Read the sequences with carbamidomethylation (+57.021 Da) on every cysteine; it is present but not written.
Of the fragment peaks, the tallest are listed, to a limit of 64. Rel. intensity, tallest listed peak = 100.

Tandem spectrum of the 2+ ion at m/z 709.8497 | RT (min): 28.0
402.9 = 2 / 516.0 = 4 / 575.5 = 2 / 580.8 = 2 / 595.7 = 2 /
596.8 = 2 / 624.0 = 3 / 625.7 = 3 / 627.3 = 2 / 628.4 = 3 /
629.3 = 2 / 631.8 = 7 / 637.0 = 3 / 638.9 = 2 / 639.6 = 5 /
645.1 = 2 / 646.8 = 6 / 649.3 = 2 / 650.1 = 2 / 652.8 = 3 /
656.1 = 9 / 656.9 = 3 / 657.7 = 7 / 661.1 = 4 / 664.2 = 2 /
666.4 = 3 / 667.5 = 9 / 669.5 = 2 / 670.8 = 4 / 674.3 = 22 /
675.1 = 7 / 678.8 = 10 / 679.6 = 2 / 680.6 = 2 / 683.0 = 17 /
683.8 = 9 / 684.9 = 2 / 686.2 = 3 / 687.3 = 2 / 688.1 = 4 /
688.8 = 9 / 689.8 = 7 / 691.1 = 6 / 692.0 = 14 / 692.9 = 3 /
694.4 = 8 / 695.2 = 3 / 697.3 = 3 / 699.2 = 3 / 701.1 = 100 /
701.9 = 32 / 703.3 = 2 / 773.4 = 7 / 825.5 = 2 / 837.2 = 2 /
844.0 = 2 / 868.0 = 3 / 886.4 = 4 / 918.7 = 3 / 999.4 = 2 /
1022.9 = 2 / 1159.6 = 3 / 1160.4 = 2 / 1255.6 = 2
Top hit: QMCLLAHEAFAK
Estimated confidence: 99%
Not ruled out: none
Modifications: only the fixed ones; Backbone bonds with an ion: 3 of 11; Order not shown by the fragments: Q1-M2, C3-L4, A6-K12
Annotation: 628.4 b5-H2O, 699.2 b6-H2O, 701.1 parent-H2O 2+, 773.4 y7, 886.4 y8, 1159.6 y10, 1160.4 y10 M+1, 1255.6 b11-NH3

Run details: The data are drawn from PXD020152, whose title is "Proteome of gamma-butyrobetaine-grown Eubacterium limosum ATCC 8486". This one is from Eubacterium limosum. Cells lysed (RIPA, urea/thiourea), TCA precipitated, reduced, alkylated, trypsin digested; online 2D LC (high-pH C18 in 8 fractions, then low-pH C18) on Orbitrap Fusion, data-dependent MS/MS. Conditions of this sample: strain: ATCC 8486; genome: CP019962.1; material: cells; treatment: gamma-butyrobetaine as growth substrate; dose: 50 mM; medium: defined anaerobic low salt medium. The peptides come from proteins digested with trypsin. MS instrument: Orbitrap Fusion. The fragment scans are low resolution (about ±0.5 m/z).